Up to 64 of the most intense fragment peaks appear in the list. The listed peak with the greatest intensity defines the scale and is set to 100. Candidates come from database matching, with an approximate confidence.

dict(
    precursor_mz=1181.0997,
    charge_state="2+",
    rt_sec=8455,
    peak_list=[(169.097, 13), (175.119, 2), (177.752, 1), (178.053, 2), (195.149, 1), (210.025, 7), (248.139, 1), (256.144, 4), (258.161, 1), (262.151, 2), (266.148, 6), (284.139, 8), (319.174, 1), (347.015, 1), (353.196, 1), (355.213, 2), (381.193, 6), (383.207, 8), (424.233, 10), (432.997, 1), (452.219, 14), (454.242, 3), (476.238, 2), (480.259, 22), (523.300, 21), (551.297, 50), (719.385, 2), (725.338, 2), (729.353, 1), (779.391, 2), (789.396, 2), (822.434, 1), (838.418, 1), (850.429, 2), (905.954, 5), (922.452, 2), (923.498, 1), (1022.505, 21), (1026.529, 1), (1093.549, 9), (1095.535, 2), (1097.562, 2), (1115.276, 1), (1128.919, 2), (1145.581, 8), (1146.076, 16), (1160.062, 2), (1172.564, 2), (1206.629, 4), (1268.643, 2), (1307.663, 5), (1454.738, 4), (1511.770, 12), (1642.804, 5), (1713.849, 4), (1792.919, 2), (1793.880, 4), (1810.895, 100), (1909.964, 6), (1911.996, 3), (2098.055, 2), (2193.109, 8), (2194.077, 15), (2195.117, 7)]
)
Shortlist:
1) APPWVPAMGFTLAPSLGCFVGSR: 99%
Modified residues: none
Calculated mass: 2360.1810 Da
Precursor error: +1.6 ppm
Share of listed intensity explained: 81%
Bonds covered: 18 of 22
Taxon: Homo sapiens
Fragment matches: 175.119 (y1+), 262.151 (y2+), 319.174 (y3+), 725.338 (y7+), 838.418 (y8+), 1022.505 (y10+), 1093.549 (y11+), 1206.629 (y12+), 1307.663 (y13+), 1454.738 (y14+), 1511.770 (y15+), 1642.804 (y16+), 1713.849 (y17+), 1810.895 (y18+), 905.954 (y18++), 1909.964 (y19+), 2193.109 (y21+), 1145.581 (y22++), 169.097 (b2+), 266.148 (b3+), 551.297 (b5+), 719.385 (b7+), 850.429 (b8+), 1268.643 (b12+), 1793.880 (y18-NH3+), 248.139 (b3-H2O+), 523.300 (a5+), 822.434 (a8+), 1172.564 (precursor-NH3++), 256.144 (PW-CO internal), 284.139 (PW internal), 381.193 (PPW internal), 383.207 (PWV internal), 454.242 (WVPA internal), 480.259 (PPWV internal), 1146.076 (y22++ isotope)

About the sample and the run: Organisms in this study: Homo sapiens and Mus musculus. Digest: trypsin. Spectra were acquired on Q Exactive.